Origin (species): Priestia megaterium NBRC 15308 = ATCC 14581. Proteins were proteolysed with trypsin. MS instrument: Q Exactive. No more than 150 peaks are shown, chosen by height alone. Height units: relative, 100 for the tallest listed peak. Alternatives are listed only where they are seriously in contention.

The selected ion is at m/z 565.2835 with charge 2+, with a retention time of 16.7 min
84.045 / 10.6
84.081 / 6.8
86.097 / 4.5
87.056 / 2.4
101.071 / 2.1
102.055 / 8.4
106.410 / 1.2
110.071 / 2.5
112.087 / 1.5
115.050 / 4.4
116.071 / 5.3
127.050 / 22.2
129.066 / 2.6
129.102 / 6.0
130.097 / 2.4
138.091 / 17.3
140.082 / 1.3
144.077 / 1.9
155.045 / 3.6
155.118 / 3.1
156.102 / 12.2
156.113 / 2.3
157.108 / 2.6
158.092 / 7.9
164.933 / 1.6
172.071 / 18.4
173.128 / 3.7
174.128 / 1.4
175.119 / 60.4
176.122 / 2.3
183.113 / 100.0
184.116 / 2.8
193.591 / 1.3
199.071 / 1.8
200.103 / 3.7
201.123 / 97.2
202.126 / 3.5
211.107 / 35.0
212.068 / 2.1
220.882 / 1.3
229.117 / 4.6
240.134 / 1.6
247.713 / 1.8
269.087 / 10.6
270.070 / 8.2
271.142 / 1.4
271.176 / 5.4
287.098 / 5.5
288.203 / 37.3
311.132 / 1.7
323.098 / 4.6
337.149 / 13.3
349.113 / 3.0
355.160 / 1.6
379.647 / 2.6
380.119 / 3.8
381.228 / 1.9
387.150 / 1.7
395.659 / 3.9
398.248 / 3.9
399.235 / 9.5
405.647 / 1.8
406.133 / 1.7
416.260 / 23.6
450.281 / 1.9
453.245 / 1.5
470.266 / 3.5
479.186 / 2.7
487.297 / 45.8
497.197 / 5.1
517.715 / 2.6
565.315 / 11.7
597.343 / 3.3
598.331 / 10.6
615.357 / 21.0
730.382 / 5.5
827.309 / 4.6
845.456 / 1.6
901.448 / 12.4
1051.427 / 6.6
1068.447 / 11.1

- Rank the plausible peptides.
  1. EVGNDQAQIR (99%)

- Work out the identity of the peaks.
  84.045: Imm-E-H2O; 86.097: Imm-L/I; 87.056: Imm-N; 101.071: Imm-Q; 102.055: a1; 112.087: Imm-R-NH3; 144.077: internal GN-CO; 157.108: y1-H2O; 158.092: y1-NH3; 172.071: internal GN; 175.119: y1; 176.122: y1 13C; 200.103: internal QA; 201.123: a2; 202.126: a2 13C; 211.107: b2-H2O; 229.117: b2; 271.142: internal VGN; 271.176: y2-NH3; 287.098: internal GND; 288.203: y2; 398.248: y3-H2O; 399.235: y3-NH3; 416.260: y3; 487.297: y4; 497.197: b5-H2O; 598.331: y5-NH3; 615.357: y5; 730.382: y6; 901.448: y8

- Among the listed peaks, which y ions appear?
  y1, y2, y3, y4, y5, y6 and y8.